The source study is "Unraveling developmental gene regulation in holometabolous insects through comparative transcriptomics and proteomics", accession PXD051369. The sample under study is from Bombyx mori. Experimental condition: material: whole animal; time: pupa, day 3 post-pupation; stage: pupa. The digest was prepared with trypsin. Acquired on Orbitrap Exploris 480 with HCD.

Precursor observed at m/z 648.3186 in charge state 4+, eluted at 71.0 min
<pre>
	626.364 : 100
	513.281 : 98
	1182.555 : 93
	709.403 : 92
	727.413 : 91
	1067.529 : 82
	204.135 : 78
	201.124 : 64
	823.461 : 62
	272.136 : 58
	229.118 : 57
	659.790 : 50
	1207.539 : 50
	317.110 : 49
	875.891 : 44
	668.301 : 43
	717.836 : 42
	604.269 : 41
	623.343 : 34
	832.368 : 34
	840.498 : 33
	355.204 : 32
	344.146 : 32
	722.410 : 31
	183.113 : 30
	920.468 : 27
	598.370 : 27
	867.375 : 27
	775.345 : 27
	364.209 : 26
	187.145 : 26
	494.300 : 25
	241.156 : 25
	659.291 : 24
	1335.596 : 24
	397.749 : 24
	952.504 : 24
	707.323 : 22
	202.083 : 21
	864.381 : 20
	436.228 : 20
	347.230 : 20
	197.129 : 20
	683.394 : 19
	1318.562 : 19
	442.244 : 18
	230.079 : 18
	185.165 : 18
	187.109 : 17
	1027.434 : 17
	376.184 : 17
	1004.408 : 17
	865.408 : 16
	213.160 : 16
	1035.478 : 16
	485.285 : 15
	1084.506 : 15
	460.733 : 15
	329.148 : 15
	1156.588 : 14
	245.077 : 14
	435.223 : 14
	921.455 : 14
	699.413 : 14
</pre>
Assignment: RDGLALTLSNDVQGDDGRPAYGDGK [0.99]
Bond coverage: 15 of 24; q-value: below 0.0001; Neutral mass: 2589.245 Da; Residues whose order the peaks leave open: R1-D2, G3-L4, G14-D15, G17-Y21, G22-D23, G24-K25
Fragment annotation: 183.113 is internal-LS-H2O; 187.109 is y2-NH3; 201.124 is internal-LS; 202.083 is internal-SN; 204.135 is y2; 230.079 is internal-ND; 272.136 is b2; 317.110 is internal-SND; 329.148 is internal-NDV; 355.204 is b7-H2O^2; 364.209 is b7^2; 376.184 is y4; 442.244 is b4; 460.733 is y9^2; 485.285 is a5; 513.281 is b5; 598.370 is a6; 604.269 is y12^2; 626.364 is b6; 659.291 is y13-H2O^2; 659.790 is y13-NH3^2; 668.301 is y13^2; 699.413 is a7; 709.403 is b7-H2O; 717.836 is y14^2; 727.413 is b7; 775.345 is y15^2; 823.461 is b8-NH3; 832.368 is y16^2; 840.498 is b8; 867.375 is y17-NH3^2; 875.891 is y17^2; 920.468 is y9; 1035.478 is y10; 1156.588 is b11; 1207.539 is y12; 1318.562 is y13-NH3; 1335.596 is y13
Looks chimeric with: IDDETVEFTVK (2+), giving 229.118 is b2; 344.146 is b3; 347.230 is y3; 494.300 is y4; 623.343 is y5; 722.410 is y6; 952.504 is y8; 1067.529 is y9; 1182.555 is y10